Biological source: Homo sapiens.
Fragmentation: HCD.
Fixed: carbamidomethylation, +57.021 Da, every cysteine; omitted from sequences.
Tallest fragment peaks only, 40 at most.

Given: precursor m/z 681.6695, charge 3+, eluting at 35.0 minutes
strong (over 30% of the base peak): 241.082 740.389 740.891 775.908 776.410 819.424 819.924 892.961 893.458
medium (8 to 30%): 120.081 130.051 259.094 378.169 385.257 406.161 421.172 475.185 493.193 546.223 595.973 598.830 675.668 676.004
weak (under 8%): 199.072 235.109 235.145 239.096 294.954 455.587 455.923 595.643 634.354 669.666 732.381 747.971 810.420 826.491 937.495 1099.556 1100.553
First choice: (ac)-SEFSADPAGQGQGQQKPLR (confidence 0.99)
Calculated monoisotopic mass: 2041.9817 Da | Precursor error: +2.4 ppm | Share of listed intensity explained: 95%
Peak annotations: 385.257 y3; 826.491 y7; 598.830 y11^2; 634.354 y12^2; 740.389 y14^2; 775.908 y15^2; 819.424 y16^2; 892.961 y17^2; 595.643 y17^3; 130.051 b1; 259.094 b2; 406.161 b3; 493.193 b4; 810.420 y16-H2O^2; 241.082 b2-H2O; 475.185 b4-H2O; 546.223 b5-H2O; 378.169 a3; 675.668 prec-H2O^3; 235.109 internal-FS; 421.172 internal-FSAD; 120.081 imm F; 595.973 y17^3 M+1; 676.004 prec-H2O^3 M+1; 740.891 y14^2 M+1; 776.410 y15^2 M+1; 819.924 y16^2 M+1; 893.458 y17^2 M+1